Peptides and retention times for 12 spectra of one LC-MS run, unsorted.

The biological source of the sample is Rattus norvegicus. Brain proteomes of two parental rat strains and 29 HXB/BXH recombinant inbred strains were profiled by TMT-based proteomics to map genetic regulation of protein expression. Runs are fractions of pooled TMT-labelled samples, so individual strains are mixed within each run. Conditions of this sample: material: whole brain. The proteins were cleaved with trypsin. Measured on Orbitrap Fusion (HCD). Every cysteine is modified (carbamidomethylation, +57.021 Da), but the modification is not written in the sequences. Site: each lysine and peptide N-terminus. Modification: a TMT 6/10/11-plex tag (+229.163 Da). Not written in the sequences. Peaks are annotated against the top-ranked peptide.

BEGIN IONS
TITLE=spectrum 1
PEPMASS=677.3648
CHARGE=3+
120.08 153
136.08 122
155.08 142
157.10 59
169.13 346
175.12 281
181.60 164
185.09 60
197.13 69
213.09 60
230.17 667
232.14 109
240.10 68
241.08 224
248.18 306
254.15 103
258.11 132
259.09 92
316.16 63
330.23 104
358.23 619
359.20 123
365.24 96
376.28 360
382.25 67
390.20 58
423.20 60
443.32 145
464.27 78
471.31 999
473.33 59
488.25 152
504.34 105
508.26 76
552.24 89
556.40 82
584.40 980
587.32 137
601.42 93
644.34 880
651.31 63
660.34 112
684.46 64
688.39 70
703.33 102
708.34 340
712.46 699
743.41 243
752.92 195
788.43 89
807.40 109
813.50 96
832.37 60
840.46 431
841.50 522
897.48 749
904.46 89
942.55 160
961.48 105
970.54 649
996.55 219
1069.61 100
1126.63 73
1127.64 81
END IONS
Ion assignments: 175.12 -> y1 +R, 423.20 -> y3 +TM[Oxidation], 552.24 -> y4 +E, 651.31 -> y5 +V, 708.34 -> y6 +G, 807.40 -> y7 +V, 904.46 -> y8 +P, 961.48 -> y9 +G, 358.23 -> b1 +Q, 471.31 -> b2 +L, 584.40 -> b3 +L, 712.46 -> b4 +Q, 841.50 -> b5 +E, 970.54 -> b6 +E, 1069.61 -> b7 +V, 1126.63 -> b8 +G, 359.20 -> y3-CH4SO, 488.25 -> y4-CH4SO, 587.32 -> y5-CH4SO, 644.34 -> y6-CH4SO, 743.41 -> y7-CH4SO, 840.46 -> y8-CH4SO, 897.48 -> y9-CH4SO, 996.55 -> y10-CH4SO, 330.23 -> a1, 443.32 -> a2, 556.40 -> a3, 684.46 -> a4, 813.50 -> a5, 942.55 -> a6, 155.08 -> internal GP, 157.10 -> internal VG, 169.13 -> internal PV-CO, 197.13 -> internal PV, 240.10 -> internal QE-H2O, 241.08 -> internal EE-H2O, 254.15 -> internal VGP, 258.11 -> internal QE, 259.09 -> internal EE, 230.17 -> whole tag, 1127.64 -> b8 iso1
What it could be:
- QLLQEEVGPVGVETM[Oxidation]R | 99%
RT (min): 38.4

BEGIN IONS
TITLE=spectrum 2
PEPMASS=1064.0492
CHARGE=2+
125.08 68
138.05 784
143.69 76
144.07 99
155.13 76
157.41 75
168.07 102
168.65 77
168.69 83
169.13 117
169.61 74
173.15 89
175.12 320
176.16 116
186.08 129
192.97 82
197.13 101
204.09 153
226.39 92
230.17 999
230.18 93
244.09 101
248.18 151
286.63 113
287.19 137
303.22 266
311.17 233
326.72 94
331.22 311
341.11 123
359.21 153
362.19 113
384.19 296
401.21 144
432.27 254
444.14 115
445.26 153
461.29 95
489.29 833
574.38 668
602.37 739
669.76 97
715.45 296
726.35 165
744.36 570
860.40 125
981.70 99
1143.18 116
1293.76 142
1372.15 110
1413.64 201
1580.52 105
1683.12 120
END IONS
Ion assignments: 175.12 -> y1 +R, 401.21 -> y3 +PE, 744.36 -> y6 +QQS, 331.22 -> b1 +T, 432.27 -> b2 +T, 489.29 -> b3 +G, 602.37 -> b4 +L, 715.45 -> b5 +L, 384.19 -> y3-NH3, 726.35 -> y6-H2O, 303.22 -> a1, 461.29 -> a3, 574.38 -> a4, 311.17 -> internal PVN, 230.17 -> whole tag
What it could be:
- TTGLLPVNNEDQQSPER | 99%
RT (min): 29.8

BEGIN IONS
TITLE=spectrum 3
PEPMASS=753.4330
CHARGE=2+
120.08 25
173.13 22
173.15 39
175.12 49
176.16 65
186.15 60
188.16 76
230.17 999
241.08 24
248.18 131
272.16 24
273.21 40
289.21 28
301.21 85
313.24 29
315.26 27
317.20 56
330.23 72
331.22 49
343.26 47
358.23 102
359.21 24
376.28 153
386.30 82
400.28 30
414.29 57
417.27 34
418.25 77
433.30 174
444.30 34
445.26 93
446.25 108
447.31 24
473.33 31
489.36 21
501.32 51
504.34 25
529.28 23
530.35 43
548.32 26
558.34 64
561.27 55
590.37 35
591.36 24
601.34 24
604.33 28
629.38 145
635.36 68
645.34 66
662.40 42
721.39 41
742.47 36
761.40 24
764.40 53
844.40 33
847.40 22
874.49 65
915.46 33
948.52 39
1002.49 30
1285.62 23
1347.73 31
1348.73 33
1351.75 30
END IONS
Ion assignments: 376.28 -> y1 +K, 433.30 -> y2 +G, 548.32 -> y3 +D, 635.36 -> y4 +S, 764.40 -> y5 +E, 948.52 -> y7 +AI, 358.23 -> b1 +Q, 445.26 -> b2 +S, 558.34 -> b3 +L, 629.38 -> b4 +A, 742.47 -> b5 +I, 330.23 -> a1, 417.27 -> a2, 530.35 -> a3, 272.16 -> internal SLA, 230.17 -> whole tag
What it could be:
- QSLAIESDGK | 99%
RT (min): 25.8

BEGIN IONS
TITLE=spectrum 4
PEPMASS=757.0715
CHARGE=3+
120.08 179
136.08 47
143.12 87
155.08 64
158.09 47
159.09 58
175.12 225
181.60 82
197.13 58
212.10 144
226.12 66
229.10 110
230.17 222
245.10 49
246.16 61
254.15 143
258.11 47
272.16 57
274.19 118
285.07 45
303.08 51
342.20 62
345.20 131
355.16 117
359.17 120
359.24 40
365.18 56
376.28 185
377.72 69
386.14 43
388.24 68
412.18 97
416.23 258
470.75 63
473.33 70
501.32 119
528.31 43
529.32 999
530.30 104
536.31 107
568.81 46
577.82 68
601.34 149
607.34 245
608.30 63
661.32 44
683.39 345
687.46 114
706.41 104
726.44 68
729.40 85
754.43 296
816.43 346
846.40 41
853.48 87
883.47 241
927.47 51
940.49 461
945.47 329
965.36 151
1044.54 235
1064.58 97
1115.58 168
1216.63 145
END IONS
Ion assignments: 175.12 -> y1 +R, 246.16 -> y2 +A, 359.24 -> y3 +L, 530.30 -> y5 +GN, 601.34 -> y6 +A, 729.40 -> y7 +Q, 816.43 -> y8 +S, 945.47 -> y9 +E, 1044.54 -> y10 +V, 1115.58 -> y11 +A, 1216.63 -> y12 +T, 345.20 -> b1 +D, 416.23 -> b2 +A, 529.32 -> b3 +L, 683.39 -> b5 +PG, 754.43 -> b6 +A, 883.47 -> b7 +E, 940.49 -> b8 +G, 158.09 -> y1-NH3, 927.47 -> y9-H2O, 388.24 -> a2, 501.32 -> a3, 726.44 -> a6, 155.08 -> internal PG, 226.12 -> internal PGA, 254.15 -> internal GLT-H2O, 258.11 -> internal GAE, 272.16 -> internal GLT, 355.16 -> internal PGAE, 412.18 -> internal PGAEG, 230.17 -> whole tag
What it could be:
- DALPGAEGLTAVESQAGNLAR | 99%
RT (min): 48.5

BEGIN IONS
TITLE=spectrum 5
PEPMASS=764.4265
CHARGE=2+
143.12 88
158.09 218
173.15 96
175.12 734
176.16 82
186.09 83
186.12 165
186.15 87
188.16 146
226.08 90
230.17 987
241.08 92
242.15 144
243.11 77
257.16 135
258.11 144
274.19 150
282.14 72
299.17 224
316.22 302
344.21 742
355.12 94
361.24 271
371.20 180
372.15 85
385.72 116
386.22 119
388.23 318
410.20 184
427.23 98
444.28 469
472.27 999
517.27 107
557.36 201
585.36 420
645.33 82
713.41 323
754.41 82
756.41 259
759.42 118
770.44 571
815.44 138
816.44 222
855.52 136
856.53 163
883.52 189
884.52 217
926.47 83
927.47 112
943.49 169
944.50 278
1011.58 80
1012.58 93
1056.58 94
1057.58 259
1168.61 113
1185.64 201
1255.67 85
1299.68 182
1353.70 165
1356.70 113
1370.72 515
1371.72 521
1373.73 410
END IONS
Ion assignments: 175.12 -> y1 +R, 274.19 -> y2 +V, 388.23 -> y3 +N, 517.27 -> y4 +E, 645.33 -> y5 +Q, 815.44 -> y7 +GL, 943.49 -> y8 +Q, 1056.58 -> y9 +I, 344.21 -> b1 +N, 472.27 -> b2 +Q, 585.36 -> b3 +I, 713.41 -> b4 +Q, 770.44 -> b5 +G, 883.52 -> b6 +L, 1011.58 -> b7 +Q, 158.09 -> y1-NH3, 257.16 -> y2-NH3, 371.20 -> y3-NH3, 926.47 -> y8-NH3, 316.22 -> a1, 444.28 -> a2, 557.36 -> a3, 855.52 -> a6, 186.09 -> internal QG, 242.15 -> internal QI, 258.11 -> internal QE, 299.17 -> internal IQG, 372.15 -> internal QEN, 427.23 -> internal QIQG, 230.17 -> whole tag, 1012.58 -> b7 iso1
What it could be:
- NQIQGLQENVR | 99%
RT (min): 23.4

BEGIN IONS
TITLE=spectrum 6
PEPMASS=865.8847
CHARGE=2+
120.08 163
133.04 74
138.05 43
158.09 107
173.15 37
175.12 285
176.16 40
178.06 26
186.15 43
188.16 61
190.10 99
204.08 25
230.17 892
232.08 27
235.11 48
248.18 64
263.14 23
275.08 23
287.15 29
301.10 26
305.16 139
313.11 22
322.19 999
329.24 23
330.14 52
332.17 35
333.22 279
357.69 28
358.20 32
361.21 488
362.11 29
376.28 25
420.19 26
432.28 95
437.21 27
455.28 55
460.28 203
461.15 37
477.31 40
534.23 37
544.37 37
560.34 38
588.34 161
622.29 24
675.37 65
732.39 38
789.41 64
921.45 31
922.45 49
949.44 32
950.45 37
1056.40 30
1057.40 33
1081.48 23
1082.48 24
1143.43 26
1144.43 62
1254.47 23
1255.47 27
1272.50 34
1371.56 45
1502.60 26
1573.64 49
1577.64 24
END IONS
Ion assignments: 175.12 -> y1 +R, 322.19 -> y2 +F, 437.21 -> y3 +D, 622.29 -> y5 +AN, 1056.40 -> y9, 1143.43 -> y10 +S, 361.21 -> b1 +M, 460.28 -> b2 +V, 588.34 -> b3 +Q, 675.37 -> b4 +S, 732.39 -> b5 +G, 789.41 -> b6 +G, 949.44 -> b7 +C, 158.09 -> y1-NH3, 305.16 -> y2-NH3, 420.19 -> y3-NH3, 534.23 -> y4-NH3, 1254.47 -> y11-NH3, 333.22 -> a1, 432.28 -> a2, 560.34 -> a3, 921.45 -> a7, 204.08 -> internal CA-CO, 232.08 -> internal CA, 275.08 -> internal GGC, 330.14 -> internal QSGG, 362.11 -> internal SGGC, 461.15 -> internal CAND, 120.08 -> immonium F, 133.04 -> immonium C(cam), 230.17 -> whole tag, 950.45 -> b7 iso1, 1057.40 -> y9 iso1, 1255.47 -> y11-NH3 iso1
What it could be:
- MVQSGGCCANDFR | 99%
RT (min): 23.1

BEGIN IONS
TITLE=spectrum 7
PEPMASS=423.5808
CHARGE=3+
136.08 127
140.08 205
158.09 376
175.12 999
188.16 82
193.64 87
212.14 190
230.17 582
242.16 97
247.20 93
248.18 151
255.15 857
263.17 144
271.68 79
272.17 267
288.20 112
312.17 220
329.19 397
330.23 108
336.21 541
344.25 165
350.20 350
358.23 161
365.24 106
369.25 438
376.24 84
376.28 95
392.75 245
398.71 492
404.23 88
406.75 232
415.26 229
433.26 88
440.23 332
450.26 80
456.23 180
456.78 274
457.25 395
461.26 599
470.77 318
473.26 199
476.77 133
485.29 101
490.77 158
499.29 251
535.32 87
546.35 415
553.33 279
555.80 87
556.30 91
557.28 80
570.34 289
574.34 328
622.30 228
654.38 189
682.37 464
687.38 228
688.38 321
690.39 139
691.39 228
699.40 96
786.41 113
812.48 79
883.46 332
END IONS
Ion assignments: 175.12 -> y1 +R, 272.17 -> y2 +P, 329.19 -> y3 +G, 457.25 -> y4 +Q, 570.34 -> y5 +L, 786.41 -> y7 +SE, 883.46 -> y8 +P, 193.64 -> b1(2+) +R, 699.40 -> b4 +PSE, 350.20 -> b4(2+), 812.48 -> b5 +L, 406.75 -> b5(2+), 470.77 -> b6(2+) +Q, 499.29 -> b7(2+) +G, 158.09 -> y1-NH3, 255.15 -> y2-NH3, 312.17 -> y3-NH3, 440.23 -> y4-NH3, 553.33 -> b3-NH3, 682.37 -> b4-NH3, 490.77 -> b7-NH3(2+), 230.17 -> whole tag
What it could be:
- RPSELQGPR | 99%
RT (min): 11.9

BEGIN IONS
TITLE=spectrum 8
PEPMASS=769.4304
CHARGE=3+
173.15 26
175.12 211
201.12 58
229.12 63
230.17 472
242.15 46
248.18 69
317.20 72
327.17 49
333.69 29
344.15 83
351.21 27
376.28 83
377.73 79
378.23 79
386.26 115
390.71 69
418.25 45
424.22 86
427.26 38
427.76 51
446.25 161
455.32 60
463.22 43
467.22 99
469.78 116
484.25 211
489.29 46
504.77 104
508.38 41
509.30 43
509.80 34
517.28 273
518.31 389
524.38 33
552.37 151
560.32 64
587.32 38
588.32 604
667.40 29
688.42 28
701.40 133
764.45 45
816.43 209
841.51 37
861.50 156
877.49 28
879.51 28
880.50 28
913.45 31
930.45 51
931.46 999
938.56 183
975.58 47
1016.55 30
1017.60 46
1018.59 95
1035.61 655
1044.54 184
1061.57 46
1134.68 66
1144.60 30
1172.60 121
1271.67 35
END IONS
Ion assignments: 175.12 -> y1 +R, 484.25 -> y4 +PPD, 841.51 -> y5 +K, 938.56 -> y6 +P, 469.78 -> y6(2+), 1035.61 -> y7 +P, 518.31 -> y7(2+), 1134.68 -> y8 +V, 688.42 -> y10(2+) +LQ, 317.20 -> b1 +S, 446.25 -> b2 +E, 517.28 -> b3 +A, 588.32 -> b4 +A, 701.40 -> b5 +L, 816.43 -> b6 +D, 931.46 -> b7 +D, 1044.54 -> b8 +L, 1172.60 -> b9 +Q, 1271.67 -> b10 +V, 467.22 -> y4-NH3, 1017.60 -> y7-H2O, 1018.59 -> y7-NH3, 509.30 -> y7-H2O(2+), 509.80 -> y7-NH3(2+), 913.45 -> b7-H2O, 418.25 -> a2, 489.29 -> a3, 560.32 -> a4, 1016.55 -> a8, 1144.60 -> a9, 201.12 -> internal LD-CO, 229.12 -> internal LD, 242.15 -> internal LQ, 344.15 -> internal LDD, 455.32 -> internal PK, 552.37 -> internal PPK, 667.40 -> internal KPPD, 764.45 -> internal PKPPD, 861.50 -> internal PPKPPD, 230.17 -> whole tag
What it could be:
- SEAALDDLQVPPKPPDR | 99%
RT (min): 34.3

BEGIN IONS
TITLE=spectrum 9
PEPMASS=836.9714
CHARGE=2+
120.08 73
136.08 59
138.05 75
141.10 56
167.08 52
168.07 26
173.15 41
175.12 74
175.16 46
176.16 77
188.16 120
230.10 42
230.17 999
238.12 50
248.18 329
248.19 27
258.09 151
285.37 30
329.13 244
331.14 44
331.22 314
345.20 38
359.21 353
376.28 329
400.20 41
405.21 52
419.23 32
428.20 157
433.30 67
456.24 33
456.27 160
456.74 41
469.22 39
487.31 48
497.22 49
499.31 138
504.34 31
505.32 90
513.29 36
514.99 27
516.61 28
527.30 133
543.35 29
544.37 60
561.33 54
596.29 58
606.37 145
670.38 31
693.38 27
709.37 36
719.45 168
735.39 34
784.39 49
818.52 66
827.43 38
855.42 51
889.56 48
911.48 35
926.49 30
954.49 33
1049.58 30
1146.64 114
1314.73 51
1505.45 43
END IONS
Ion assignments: 376.28 -> y1 +K, 505.32 -> y2 +E, 606.37 -> y3 +T, 719.45 -> y4 +L, 818.52 -> y5 +V, 889.56 -> y6 +A, 1049.58 -> y7 +C, 1146.64 -> y8 +P, 1314.73 -> y10 +PA, 359.21 -> b1 +E, 456.27 -> b2 +P, 527.30 -> b3 +A, 784.39 -> b5 +PC, 855.42 -> b6 +A, 954.49 -> b7 +V, 487.31 -> y2-H2O, 331.22 -> a1, 499.31 -> a3, 827.43 -> a6, 329.13 -> internal APC, 331.14 -> internal CAV, 428.20 -> internal PCAV, 497.22 -> internal PAPCA, 596.29 -> internal PAPCAV, 230.17 -> whole tag
What it could be:
- EPAPCAVLTEK | 99%
RT (min): 32.1

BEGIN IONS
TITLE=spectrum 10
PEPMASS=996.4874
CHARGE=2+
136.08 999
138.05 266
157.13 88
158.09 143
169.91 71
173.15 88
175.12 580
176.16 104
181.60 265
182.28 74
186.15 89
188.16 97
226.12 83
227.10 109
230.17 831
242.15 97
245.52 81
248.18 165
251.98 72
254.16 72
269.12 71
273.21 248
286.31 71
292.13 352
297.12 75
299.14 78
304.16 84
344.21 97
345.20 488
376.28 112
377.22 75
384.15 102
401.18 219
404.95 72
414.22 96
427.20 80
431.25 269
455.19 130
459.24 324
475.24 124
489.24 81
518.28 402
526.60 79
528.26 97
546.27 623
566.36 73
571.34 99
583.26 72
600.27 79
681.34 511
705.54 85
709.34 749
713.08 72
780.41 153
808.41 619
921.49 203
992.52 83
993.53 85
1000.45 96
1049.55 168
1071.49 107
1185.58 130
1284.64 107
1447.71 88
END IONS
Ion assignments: 175.12 -> y1 +R, 304.16 -> y2 +E, 489.24 -> y4 +AN, 1000.45 -> y8, 1071.49 -> y9 +A, 345.20 -> b1 +D, 459.24 -> b2 +N, 546.27 -> b3 +S, 709.34 -> b4 +Y, 808.41 -> b5 +V, 921.49 -> b6 +I, 992.52 -> b7 +A, 1049.55 -> b8 +G, 158.09 -> y1-NH3, 401.18 -> y3-NH3, 600.27 -> y5-NH3, 528.26 -> b3-H2O, 431.25 -> a2, 518.28 -> a3, 681.34 -> a4, 780.41 -> a5, 242.15 -> internal IAG, 292.13 -> internal YQ, 384.15 -> internal GYY, 455.19 -> internal YYQ, 136.08 -> immonium Y, 230.17 -> whole tag, 993.53 -> b7 iso1
What it could be:
- DNSYVIAGYYQANER | 99%
RT (min): 34.3

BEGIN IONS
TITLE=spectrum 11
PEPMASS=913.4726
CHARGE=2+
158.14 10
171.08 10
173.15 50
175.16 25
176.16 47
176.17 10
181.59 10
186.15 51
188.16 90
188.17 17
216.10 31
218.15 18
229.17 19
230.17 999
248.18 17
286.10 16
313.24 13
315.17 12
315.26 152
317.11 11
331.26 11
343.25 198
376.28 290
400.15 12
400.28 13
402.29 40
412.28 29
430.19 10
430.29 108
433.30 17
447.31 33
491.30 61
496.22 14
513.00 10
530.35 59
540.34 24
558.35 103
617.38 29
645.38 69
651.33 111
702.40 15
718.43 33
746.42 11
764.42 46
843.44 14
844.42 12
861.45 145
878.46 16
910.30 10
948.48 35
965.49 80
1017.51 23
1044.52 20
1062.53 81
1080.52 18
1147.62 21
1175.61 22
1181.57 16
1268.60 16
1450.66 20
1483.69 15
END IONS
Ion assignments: 376.28 -> y1 +K, 491.30 -> y2 +D, 651.33 -> y3 +C, 764.42 -> y4 +L, 878.46 -> y5 +N, 965.49 -> y6 +S, 1080.52 -> y7 +D, 1181.57 -> y8 +T, 1268.60 -> y9 +S, 1483.69 -> y11 +SQ, 343.25 -> b1 +L, 430.29 -> b2 +S, 558.35 -> b3 +Q, 645.38 -> b4 +S, 746.42 -> b5 +T, 861.45 -> b6 +D, 948.48 -> b7 +S, 1062.53 -> b8 +N, 1175.61 -> b9 +L, 1450.66 -> b11 +CD, 412.28 -> b2-H2O, 540.34 -> b3-H2O, 843.44 -> b6-H2O, 1044.52 -> b8-H2O, 315.26 -> a1, 402.29 -> a2, 530.35 -> a3, 617.38 -> a4, 718.43 -> a5, 1147.62 -> a9, 216.10 -> internal SQ, 315.17 -> internal SNL, 317.11 -> internal DSN, 430.19 -> internal DSNL, 230.17 -> whole tag
What it could be:
- LSQSTDSNLCDK | 99%
RT (min): 25.5

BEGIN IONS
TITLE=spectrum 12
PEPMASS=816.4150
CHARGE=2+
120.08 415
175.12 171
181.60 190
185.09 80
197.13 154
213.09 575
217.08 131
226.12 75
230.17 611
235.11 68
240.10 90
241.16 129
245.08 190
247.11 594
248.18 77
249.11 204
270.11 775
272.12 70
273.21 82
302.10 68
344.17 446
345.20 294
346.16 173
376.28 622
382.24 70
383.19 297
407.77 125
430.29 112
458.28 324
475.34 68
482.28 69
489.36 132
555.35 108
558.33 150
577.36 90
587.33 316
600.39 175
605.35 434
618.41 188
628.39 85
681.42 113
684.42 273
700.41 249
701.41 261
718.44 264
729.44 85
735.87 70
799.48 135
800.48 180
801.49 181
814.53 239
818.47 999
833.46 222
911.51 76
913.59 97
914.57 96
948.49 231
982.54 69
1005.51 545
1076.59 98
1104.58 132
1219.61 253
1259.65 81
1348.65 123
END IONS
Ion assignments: 247.11 -> y2 +PM, 344.17 -> y3 +P, 345.20 -> b1 +D, 458.28 -> b2 +L, 587.33 -> b3 +E, 700.41 -> b4 +I, 799.48 -> b5 +V, 430.29 -> a2, 230.17 -> whole tag
What it could be:
- DLEIVLCSEPPM | 99%
RT (min): 58.8